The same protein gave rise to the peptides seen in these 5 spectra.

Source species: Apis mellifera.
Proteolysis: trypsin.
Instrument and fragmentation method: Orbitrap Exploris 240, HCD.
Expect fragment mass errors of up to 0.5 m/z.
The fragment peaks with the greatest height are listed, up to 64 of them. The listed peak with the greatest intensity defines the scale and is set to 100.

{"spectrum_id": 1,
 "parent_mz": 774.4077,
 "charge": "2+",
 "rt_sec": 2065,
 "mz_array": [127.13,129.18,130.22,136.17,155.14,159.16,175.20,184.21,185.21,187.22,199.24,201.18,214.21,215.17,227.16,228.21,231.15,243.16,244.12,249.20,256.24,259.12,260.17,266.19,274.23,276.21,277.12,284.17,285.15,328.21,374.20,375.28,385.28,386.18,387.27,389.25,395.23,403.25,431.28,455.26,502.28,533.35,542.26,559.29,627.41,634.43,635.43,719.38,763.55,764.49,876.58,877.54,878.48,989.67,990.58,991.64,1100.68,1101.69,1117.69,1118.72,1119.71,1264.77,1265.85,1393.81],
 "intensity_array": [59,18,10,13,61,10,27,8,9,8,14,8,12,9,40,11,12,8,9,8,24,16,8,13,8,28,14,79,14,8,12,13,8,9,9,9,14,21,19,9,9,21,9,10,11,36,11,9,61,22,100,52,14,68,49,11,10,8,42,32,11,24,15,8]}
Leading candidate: GPEFQIIETGTTVR
P(correct): 99%
Assigned peaks: a2 at 127.13 | b2 at 155.14 | y1 at 175.20 | a3 or y2-H2O at 256.24 | b3-H2O at 266.19 | y2 at 274.23 | b3 at 284.17 | y3 at 375.28 | a4 at 403.25 | b4 at 431.28 | y5 at 533.35 | b5-NH3 at 542.26 | b5 at 559.29 | y6 at 634.43 | y6 M+1 at 635.43 | y7 at 763.55 | y7 M+1 at 764.49 | y8 at 876.58 | y8 M+1 at 877.54 | y9 at 989.67 | y9 M+1 at 990.58 | y10-NH3 at 1100.68 | y10-NH3 M+1 at 1101.69 | y10 at 1117.69 | y10 M+1 at 1118.72 | y11 at 1264.77 | y11 M+1 at 1265.85 | y12 at 1393.81

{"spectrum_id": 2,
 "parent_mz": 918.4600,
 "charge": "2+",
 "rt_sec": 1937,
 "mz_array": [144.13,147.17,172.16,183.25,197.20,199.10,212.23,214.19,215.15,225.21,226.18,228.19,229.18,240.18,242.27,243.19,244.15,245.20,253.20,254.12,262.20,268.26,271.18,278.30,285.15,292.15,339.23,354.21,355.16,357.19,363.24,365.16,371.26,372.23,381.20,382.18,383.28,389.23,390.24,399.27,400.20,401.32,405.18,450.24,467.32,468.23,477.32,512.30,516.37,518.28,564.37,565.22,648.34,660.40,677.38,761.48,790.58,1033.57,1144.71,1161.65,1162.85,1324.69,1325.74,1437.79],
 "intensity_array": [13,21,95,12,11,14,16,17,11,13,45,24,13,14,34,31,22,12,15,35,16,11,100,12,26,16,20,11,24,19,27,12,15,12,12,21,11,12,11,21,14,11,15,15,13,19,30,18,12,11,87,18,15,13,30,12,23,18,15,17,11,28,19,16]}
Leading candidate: NGVQLYQQDLLSNTDK
P(correct): 99%
Assigned peaks: a2 at 144.13 | y1 at 147.17 | b2 at 172.16 | b3-H2O at 253.20 | b3-NH3 at 254.12 | y2 at 262.20 | b3 at 271.18 | y3 at 363.24 | a4 at 371.26 | b4-H2O at 381.20 | b4-NH3 at 382.18 | b4 at 399.27 | y4 at 477.32 | b5 at 512.30 | y5 at 564.37 | y5 M+1 at 565.22 | y6-NH3 at 660.40 | y6 at 677.38 | y7 at 790.58 | y9 at 1033.57 | y10 at 1161.65 | y11 at 1324.69 | y11 M+1 at 1325.74 | y12 at 1437.79

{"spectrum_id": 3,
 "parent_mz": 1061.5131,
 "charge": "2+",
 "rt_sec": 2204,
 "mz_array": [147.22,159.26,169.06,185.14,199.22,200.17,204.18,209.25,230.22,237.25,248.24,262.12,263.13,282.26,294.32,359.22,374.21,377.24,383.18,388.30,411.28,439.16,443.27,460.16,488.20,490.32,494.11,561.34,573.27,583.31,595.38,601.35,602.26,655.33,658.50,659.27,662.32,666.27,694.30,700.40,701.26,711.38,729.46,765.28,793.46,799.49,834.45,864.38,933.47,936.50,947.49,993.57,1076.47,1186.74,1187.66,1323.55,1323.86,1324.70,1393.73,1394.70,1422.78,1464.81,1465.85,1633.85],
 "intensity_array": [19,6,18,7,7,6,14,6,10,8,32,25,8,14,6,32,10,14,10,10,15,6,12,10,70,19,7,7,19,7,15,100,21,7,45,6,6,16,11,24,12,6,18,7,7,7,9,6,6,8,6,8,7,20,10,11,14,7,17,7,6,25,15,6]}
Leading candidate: [-17.0265]-QDFNLVVHGGNNDAPAIETK
P(correct): 99%
Assigned peaks: y1 at 147.22 | a2 at 199.22 | b2-H2O at 209.25 | y2-H2O at 230.22 | y2 at 248.24 | y3-H2O at 359.22 | b3 at 374.21 | y3 at 377.24 | b4 at 488.20 | y4 at 490.32 | y5 at 561.34 | a5 at 573.27 | b5-H2O at 583.31 | b5 at 601.35 | b5 M+1 at 602.26 | y6 at 658.50 | y13++ at 662.32 | b6 at 700.40 | b6 M+1 at 701.26 | y7 at 729.46 | b7 at 799.49 | b8 at 936.50 | b9 at 993.57 | y12 at 1186.74 | y12 M+1 at 1187.66 | y13 at 1323.86 | y13 M+1 at 1324.70 | b13 at 1393.73 | b13 M+1 at 1394.70 | y14 at 1422.78 | b14 at 1464.81 | b14 M+1 at 1465.85

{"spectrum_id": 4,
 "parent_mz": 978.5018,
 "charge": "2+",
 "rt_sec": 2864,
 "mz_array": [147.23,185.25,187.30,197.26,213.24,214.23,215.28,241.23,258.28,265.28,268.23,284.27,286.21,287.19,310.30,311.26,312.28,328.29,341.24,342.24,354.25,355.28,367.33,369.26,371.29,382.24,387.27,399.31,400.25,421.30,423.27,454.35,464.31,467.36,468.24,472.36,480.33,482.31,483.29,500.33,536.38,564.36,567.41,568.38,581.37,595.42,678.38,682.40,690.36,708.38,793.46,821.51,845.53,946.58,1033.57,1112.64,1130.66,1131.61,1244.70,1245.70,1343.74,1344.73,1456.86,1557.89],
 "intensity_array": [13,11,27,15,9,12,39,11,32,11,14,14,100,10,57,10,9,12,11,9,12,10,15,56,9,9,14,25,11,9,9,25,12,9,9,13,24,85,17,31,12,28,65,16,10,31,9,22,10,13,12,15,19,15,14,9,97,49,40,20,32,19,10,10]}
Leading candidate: DGILTIVNPSTYDSGIYK
P(correct): 99%
Assigned peaks: y1 at 147.23 | a3 at 258.28 | b3-H2O at 268.23 | b3 at 286.21 | y2 at 310.30 | a4 at 371.29 | b4 at 399.31 | y3 at 423.27 | a5 at 472.36 | y4 at 480.33 | b5-H2O at 482.31 | b5-H2O M+1 at 483.29 | b5 at 500.33 | y5 at 567.41 | y5 M+1 at 568.38 | b6-H2O at 595.42 | y6 at 682.40 | y7 at 845.53 | y8 at 946.58 | y9 at 1033.57 | y10-H2O at 1112.64 | y10 at 1130.66 | y10 M+1 at 1131.61 | y11 at 1244.70 | y11 M+1 at 1245.70 | y12 at 1343.74 | y12 M+1 at 1344.73 | y13 at 1456.86 | y14 at 1557.89

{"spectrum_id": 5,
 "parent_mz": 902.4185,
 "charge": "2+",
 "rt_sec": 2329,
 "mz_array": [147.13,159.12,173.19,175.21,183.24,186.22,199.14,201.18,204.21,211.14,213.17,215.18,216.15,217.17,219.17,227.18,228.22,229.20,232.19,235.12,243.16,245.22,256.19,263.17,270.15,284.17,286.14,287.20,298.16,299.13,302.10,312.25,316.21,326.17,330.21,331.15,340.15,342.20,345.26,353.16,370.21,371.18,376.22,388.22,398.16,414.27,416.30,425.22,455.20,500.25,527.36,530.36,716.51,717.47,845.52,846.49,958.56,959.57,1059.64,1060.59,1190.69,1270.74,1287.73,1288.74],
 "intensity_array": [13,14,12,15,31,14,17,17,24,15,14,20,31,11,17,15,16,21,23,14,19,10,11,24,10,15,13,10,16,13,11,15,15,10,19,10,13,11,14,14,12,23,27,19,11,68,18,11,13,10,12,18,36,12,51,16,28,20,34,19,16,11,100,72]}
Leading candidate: TNGDEPMTIEWNAIGR
P(correct): 99%
Assigned peaks: Imm-W at 159.12 | y1 at 175.21 | b2-NH3 at 199.14 | y2-NH3 at 215.18 | b2 at 216.15 | y2 at 232.19 | a3 at 245.22 | b3-NH3 at 256.19 | y3 at 345.26 | b4-H2O at 370.21 | b4-NH3 at 371.18 | b4 at 388.22 | y4 at 416.30 | b5-NH3 at 500.25 | y5 at 530.36 | y6 at 716.51 | y6 M+1 at 717.47 | y7 at 845.52 | y8 at 958.56 | y9 at 1059.64 | y9 M+1 at 1060.59 | y10 at 1190.69 | y11-NH3 at 1270.74 | y11 at 1287.73 | y11 M+1 at 1288.74

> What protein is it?
Basement membrane-specific heparan sulfate proteoglycan core protein isoform X32 (LOC409722, A0A7M7MMJ1).